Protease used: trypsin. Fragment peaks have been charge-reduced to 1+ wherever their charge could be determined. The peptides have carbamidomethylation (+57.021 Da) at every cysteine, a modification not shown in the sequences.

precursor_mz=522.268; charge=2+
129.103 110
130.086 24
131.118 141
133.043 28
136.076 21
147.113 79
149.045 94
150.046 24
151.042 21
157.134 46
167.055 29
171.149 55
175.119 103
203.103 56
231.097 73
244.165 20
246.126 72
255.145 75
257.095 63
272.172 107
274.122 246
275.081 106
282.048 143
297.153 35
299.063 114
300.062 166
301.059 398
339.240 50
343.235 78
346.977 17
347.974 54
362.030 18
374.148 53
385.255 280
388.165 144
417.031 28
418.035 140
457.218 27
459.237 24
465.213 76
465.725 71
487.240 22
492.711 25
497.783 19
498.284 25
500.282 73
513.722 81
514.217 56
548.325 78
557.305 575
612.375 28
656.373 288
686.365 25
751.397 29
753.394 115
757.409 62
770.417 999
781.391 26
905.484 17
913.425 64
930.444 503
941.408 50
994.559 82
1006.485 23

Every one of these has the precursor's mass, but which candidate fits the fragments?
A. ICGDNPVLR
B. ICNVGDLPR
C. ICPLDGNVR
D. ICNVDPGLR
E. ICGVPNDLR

B
Compare the matched b and y ions: 5 for A, 11 for B, 5 for C, 9 for D and 5 for E.

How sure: secure
Fragment matches: y7 at 770.417, y5 at 557.305, y8 at 930.444, y6 at 656.373, y3 at 385.255, b2 at 274.122, b3 at 388.165, y7-NH3 at 753.394, y2 at 272.172, CN internal at 275.081, y1 at 175.119, y2-NH3 at 255.145, y4 at 500.282, a2 at 246.126, y8^2 at 465.725, y8-NH3 at 913.425, CNV internal at 374.148, Imm-C(cam) at 133.043, y8-NH3^2 at 457.218